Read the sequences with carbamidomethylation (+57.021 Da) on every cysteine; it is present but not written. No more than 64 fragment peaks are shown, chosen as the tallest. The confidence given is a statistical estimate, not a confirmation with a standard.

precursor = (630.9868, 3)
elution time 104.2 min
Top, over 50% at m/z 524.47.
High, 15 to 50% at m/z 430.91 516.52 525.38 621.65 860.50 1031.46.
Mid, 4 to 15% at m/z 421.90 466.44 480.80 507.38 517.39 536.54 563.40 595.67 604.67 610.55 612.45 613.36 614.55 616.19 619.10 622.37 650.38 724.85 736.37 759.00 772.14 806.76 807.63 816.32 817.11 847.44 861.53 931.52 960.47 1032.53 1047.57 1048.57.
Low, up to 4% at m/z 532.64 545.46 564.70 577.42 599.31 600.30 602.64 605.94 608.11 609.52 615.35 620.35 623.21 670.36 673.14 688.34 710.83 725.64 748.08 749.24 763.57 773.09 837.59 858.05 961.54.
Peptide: SPQSFQDGLAPLSTDLSK - 90%
Modifications: none; Chemical formula: C82H131N21O30
What each peak is:
430.91,y8^2
466.44,y9^2
480.80,b9^2
516.52,b10^2
563.40,y5
621.65,b12^2
650.38,y6
763.57,y7
847.44,b8
860.50,y8
861.53,y8 isotope
931.52,y9
960.47,b9
961.54,b9 isotope
1031.46,b10
1032.53,b10 isotope

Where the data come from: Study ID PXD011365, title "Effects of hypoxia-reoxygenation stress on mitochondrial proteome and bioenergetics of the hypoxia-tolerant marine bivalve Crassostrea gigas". Taxon: Magallana gigas. Experimental condition: material: gill mitochondria; extract: phosphoprotein-enriched mitochondrial proteins. For digestion, trypsin was used. Spectra were acquired by CID fragmentation. Fragment tolerance: 0.5 m/z.